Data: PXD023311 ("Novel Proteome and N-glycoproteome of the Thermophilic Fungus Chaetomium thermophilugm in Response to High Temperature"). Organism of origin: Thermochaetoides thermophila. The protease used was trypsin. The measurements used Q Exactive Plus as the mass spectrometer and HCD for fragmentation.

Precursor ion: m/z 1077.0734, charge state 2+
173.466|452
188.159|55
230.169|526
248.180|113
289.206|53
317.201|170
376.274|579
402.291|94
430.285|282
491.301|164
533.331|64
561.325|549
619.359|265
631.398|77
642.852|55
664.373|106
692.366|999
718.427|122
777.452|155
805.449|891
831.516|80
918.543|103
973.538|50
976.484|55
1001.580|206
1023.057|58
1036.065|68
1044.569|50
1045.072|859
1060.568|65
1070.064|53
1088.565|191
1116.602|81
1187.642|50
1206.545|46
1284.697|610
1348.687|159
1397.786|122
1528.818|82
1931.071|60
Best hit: [TMT6plex]-SLMMLPADM[Oxidation]SLVQDK[TMT6plex]
Confidence in the match: very high
Chemical formula: C87[13C]8H163N19[15N]2O28S3
Precursor error: -1.2 ppm
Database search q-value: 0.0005
Protein match: Peroxidase (CTHT_0054130, G0SBM7)
Organism: Chaetomium thermophilum
Neutral mass: 2152.132 Da
Matched peaks:
ion	m/z
y1	376.274
y2	491.301
y3	619.359
y4	718.427
y5	831.516
y6	918.543
y10	1348.687
b1	317.201
b2	430.285
b3	561.325
b4	692.366
b5	805.449
b7	973.538
b8	1088.565
y7-CH4SO	1001.580
y8-CH4SO	1116.602
y9-CH4SO	1187.642
y10-CH4SO	1284.697
y11-CH4SO	1397.786
y12-CH4SO	1528.818
a1	289.206
a2	402.291
a3	533.331
a4	664.373
a5	777.452
a8	1060.568
parent-CH4SO++	1045.072
cleaved tag	230.169